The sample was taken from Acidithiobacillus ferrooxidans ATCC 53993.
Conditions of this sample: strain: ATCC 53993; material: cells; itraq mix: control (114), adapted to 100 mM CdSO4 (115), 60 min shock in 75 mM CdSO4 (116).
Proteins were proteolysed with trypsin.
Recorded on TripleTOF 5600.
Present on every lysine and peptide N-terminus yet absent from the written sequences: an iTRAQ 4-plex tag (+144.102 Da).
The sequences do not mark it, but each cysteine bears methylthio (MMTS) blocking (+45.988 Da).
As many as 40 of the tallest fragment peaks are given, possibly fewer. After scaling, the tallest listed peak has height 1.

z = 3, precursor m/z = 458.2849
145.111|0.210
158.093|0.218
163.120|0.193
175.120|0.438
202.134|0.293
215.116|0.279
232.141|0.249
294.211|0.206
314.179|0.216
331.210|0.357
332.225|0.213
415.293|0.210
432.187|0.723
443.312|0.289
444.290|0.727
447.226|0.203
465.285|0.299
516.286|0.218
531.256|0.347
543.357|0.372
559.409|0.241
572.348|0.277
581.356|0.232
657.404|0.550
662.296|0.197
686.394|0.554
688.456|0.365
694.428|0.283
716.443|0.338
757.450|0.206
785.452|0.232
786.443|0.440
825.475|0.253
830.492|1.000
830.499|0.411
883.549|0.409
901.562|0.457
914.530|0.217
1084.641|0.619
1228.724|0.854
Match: GLKENVIVGR
Posterior probability: 0.99
Molecular formula: C55[13C]6H109N17[15N]2O16 | Intensity explained: 45% | Backbone bonds with an ion: 8 of 9 | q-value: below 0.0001 | Residues the ladder does not order: L2-K3
Peaks accounted for:
m/z 145.11: intact tag
m/z 158.09: y1-NH3
m/z 175.12: y1
m/z 202.13: b1
m/z 215.12: y2-NH3
m/z 232.14: y2
m/z 294.21: b3(2+)
m/z 314.18: y3-NH3
m/z 331.21: y3
m/z 444.29: y4
m/z 465.29: b6(2+)
m/z 516.29: KEN internal
m/z 543.36: y5
m/z 559.41: a3
m/z 657.40: y6
m/z 688.46: a4
m/z 716.44: b4
m/z 786.44: y7
m/z 830.50: b5